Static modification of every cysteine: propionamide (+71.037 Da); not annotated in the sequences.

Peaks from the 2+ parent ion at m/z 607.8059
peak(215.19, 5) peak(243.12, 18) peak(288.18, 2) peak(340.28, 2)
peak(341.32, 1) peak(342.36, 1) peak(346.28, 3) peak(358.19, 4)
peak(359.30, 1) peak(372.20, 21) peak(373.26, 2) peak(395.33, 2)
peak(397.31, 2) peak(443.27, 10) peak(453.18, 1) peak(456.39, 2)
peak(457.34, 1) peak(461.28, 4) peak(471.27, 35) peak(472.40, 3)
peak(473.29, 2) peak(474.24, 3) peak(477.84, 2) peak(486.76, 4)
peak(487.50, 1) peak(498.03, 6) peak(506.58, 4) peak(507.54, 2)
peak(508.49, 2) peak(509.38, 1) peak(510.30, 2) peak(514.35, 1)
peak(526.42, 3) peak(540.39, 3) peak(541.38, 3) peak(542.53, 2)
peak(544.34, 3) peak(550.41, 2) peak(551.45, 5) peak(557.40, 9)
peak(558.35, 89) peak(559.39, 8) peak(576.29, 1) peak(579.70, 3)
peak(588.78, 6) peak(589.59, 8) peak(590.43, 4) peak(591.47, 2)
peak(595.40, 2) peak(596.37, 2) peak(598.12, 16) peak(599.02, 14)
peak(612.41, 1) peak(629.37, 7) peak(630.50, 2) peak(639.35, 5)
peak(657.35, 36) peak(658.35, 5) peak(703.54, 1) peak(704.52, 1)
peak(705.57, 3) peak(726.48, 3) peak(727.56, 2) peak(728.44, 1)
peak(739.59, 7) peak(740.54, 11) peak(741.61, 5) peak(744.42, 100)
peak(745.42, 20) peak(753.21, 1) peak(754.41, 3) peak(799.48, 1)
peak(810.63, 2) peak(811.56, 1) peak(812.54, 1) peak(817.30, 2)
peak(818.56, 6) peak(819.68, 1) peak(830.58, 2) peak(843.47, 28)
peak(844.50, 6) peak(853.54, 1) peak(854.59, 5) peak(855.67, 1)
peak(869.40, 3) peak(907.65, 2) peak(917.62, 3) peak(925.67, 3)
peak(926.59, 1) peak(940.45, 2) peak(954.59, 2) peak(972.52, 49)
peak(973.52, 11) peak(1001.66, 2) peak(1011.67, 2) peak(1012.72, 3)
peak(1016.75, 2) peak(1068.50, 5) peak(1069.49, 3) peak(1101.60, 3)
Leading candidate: IEEVWPDAQK (99%)
Chemical formula: C55H83N13O18 | Theoretical neutral mass: 1213.5979 Da | Error: -0.5 ppm | Matched intensity: 70% | Measured neutral mass: 1213.597 Da | Order taken from the database: none
Ion assignments: 215.19 (a2) | 243.12 (b2) | 346.28 (y3) | 372.20 (b3) | 373.26 (b3+i) | 443.27 (a4 or y4-H2O) | 461.28 (y4) | 471.27 (b4) | 472.40 (b4+i) | 486.76 (y8²⁺) | 540.39 (y5-H2O) | 541.38 (y5-NH3) | 558.35 (y5) | 559.39 (y5+i) | 629.37 (a5) | 639.35 (b5-H2O) | 657.35 (b5) | 658.35 (b5+i) | 744.42 (y6) | 745.42 (y6+i) | 754.41 (b6) | 843.47 (y7) | 844.50 (y7+i) | 869.40 (b7) | 940.45 (b8) | 954.59 (y8-H2O) | 972.52 (y8) | 973.52 (y8+i) | 1068.50 (b9) | 1069.49 (b9+i) | 1101.60 (y9)

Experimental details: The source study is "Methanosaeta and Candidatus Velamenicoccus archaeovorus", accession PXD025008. Experimental condition: run type: fraction series; organism: Methanosaeta and Candidatus Velamenicoccus archaeovorus (enrichment culture); material: cells; medium: methanogenic medium with limonene as carbon source; fraction: gel slice 10. Proteins were proteolysed with trypsin. MS/MS on LTQ Orbitrap Velos, fragmentation by CID. Expect fragment mass errors of up to 0.5 m/z.